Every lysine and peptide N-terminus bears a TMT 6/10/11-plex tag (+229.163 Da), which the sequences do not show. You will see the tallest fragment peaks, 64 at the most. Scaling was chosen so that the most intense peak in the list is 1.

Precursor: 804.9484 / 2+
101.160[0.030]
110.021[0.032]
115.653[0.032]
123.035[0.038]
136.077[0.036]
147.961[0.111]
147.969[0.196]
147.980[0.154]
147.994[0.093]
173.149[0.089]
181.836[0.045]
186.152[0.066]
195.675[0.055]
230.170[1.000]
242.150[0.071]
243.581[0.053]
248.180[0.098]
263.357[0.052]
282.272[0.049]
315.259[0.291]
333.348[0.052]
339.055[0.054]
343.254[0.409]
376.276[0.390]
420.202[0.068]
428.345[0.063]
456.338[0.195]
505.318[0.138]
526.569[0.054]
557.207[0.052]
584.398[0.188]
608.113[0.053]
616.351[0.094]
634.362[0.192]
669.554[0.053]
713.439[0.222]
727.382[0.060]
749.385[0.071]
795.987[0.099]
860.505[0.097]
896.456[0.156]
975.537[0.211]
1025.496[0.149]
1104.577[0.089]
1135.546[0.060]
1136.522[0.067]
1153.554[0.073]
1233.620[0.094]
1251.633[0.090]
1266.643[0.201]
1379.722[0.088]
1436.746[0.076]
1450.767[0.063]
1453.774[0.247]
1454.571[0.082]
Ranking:
1. LLQEFDEEK [0.99]
Modified residues: only the fixed ones
Formula: C67[13C]8H119N13[15N]2O23
Monoisotopic mass: 1607.8812 Da
Precursor mass error: +0.6 ppm
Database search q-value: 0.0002
Fragment ions: intact tag 230.170 | internal LQ 242.150 | a1 315.259 | b1 343.254 | y1 376.276 | a2 428.345 | b2 456.338 | y2 505.318 | b3 584.398 | y3-H2O 616.351 | y3 634.362 | b4 713.439 | y4 749.385 | b5 860.505 | y5 896.456 | b6 975.537 | y6 1025.496 | b7 1104.577 | y7-H2O 1135.546 | y7-NH3 1136.522 | y7 1153.554 | b8 1233.620 | y8 1266.643

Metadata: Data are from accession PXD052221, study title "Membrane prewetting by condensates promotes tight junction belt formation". This sample is of Canis lupus familiaris origin. Recorded for this sample: strain: MDCK-II. Protease: trypsin. Acquisition was done on Orbitrap Fusion Lumos.